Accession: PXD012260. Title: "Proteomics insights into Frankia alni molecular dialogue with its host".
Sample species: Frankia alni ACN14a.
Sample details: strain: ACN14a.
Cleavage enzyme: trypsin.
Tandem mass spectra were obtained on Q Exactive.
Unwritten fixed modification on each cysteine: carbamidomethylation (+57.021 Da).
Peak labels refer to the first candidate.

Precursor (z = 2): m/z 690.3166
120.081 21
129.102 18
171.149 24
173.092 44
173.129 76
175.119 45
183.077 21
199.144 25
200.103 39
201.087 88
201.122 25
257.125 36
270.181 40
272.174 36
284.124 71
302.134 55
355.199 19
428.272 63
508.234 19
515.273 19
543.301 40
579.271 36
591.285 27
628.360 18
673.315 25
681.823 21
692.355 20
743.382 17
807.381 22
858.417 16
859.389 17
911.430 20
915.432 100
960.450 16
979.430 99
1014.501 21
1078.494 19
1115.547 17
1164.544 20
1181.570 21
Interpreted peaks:
175.119: y1 +R
508.234: y3 +WM[+15.9949]
579.271: y4 +A
692.355: y5 +I
807.381: y6 +D
979.430: y8 +GD
1078.494: y9 +V
201.087: b2 +AE
302.134: b3 +T
515.273: y4-CH4SO
628.360: y5-CH4SO
743.382: y6-CH4SO
915.432: y8-CH4SO
1014.501: y9-CH4SO
1115.547: y10-CH4SO
183.077: b2-H2O
284.124: b3-H2O
173.092: a2
Call: AETVGDDIAWM[+15.9949]R - 99%
Mods: oxidation on M11; Formula: C58H90N16O21S; Theoretical neutral mass: 1378.6187 Da; Error: -0.0 ppm; Share of listed intensity explained: 53%; Bond coverage: 8 of 11; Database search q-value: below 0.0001; Taxon: Frankia alni; Residues the ladder does not order: A1-E2, G5-D6, W10-M11